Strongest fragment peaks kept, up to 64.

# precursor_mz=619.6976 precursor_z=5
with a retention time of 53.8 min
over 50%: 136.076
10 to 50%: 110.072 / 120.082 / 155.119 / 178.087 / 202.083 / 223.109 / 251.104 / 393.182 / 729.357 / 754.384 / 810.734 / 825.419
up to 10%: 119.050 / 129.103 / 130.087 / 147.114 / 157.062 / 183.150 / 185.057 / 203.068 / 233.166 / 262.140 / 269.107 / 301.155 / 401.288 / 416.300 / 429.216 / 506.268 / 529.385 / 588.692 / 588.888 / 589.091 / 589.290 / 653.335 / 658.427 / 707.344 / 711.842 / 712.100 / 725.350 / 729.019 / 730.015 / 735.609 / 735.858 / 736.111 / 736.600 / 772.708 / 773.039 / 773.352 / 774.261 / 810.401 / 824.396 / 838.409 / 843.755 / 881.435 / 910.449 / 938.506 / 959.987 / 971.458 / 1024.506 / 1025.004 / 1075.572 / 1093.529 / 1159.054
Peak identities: 147.11 = y1 | 262.14 = y2 | 393.18 = y3 | 506.27 = y4 | 653.34 = y5 | 754.38 = y6 | 825.42 = y7 | 938.51 = y8 | 1075.57 = y9 | 959.99 = y16(2+) | 1024.51 = y17(2+) | 729.02 = y18(3+) | 772.71 = y19(3+) | 810.40 = y20(3+) | 251.10 = b2 | 129.10 = y1-18 | 130.09 = y1-17 | 223.11 = a2 | 185.06 = int(SN[+0.9840]-18) | 202.08 = int(SN) | 203.07 = int(SN[+0.9840]) | 269.11 = int(MH) | 110.07 = imm. H | 120.08 = imm. F | 136.08 = imm. Y | 773.04 = y19(3+) isotope | 810.73 = y20(3+) isotope | 1025.00 = y17(2+) isotope
Shortlist:
  YSNSN[+0.9840]VIMHETSQYHVQHLATFIMDK (30%)
  YSNSNVIMHETSQ[+0.9840]YHVQHLATFIMDK (25%)
  YSN[+0.9840]SNVIMHETSQYHVQHLATFIMDK (20%)
  YSNSNVIMHETSQYHVQ[+0.9840]HLATFIMDK (20%)
Source protein: Epidermal growth factor receptor kinase substrate 8-like protein 2 (EPS8L2, Q9H6S3); Location: 39-64; Organism: Homo sapiens

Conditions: The origin of the sample is Homo sapiens. Enzyme: trypsin. The technique used to fragment the peptides was HCD.